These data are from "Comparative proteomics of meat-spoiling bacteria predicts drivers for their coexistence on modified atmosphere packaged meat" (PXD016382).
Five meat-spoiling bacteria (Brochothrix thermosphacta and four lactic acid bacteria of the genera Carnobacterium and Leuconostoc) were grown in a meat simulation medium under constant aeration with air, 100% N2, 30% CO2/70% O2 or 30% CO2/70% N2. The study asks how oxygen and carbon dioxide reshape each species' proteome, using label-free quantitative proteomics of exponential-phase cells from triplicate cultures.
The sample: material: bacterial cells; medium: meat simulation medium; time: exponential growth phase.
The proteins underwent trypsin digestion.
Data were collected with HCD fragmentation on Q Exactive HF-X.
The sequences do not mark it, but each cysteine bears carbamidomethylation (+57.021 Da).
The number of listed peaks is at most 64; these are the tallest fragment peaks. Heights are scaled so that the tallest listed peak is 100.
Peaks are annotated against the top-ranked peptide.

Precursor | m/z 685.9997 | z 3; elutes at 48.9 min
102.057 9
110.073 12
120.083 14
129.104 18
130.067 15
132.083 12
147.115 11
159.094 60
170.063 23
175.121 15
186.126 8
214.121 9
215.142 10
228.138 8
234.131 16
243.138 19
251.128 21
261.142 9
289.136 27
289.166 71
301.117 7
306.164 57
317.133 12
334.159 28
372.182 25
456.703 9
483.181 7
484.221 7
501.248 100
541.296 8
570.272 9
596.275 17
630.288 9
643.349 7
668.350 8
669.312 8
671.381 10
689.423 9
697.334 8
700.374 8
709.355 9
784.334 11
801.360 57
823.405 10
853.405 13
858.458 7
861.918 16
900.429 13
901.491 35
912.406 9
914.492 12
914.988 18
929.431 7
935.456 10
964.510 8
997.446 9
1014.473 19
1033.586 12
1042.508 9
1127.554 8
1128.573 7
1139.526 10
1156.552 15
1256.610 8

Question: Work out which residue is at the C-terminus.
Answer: Residue: arginine (R).

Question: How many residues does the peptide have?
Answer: Length: 17 residues.

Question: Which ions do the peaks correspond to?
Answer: y1 +R at 175.121, y2 +N at 289.166, y4 +PD at 501.248, y4++ at 251.128, y5 +E at 630.288, y7 +NG at 801.360, y8 +V at 900.429, y9 +N at 1014.473, y10 +I at 1127.554, y11 +E at 1256.610, y12++ +H at 697.334, y15++ +LSE at 861.918, y16++ +F at 935.456, b2 +WF at 334.159, b7 at 929.431, b8 +I at 1042.508, b9 +N at 1156.552, y4-NH3 at 484.221, y6-H2O at 669.312, y7-NH3 at 784.334, y9-NH3 at 997.446, y15-NH3++ at 853.405, b9-NH3 at 1139.526, b9-NH3++ at 570.272, a2 at 306.164, int NV-CO at 186.126, int NV at 214.121, int EI-CO at 215.142, int IN at 228.138, int EI at 243.138, int NGE at 301.117, imm. E at 102.057, imm. H at 110.073, imm. F at 120.083, imm. W at 159.094

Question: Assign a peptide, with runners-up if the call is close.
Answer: WFLSEHEINVNGEPDNR, firm

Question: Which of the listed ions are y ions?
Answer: y1, y2, y4, y5, y7, y8, y9, y10, y11, y12, y15 and y16.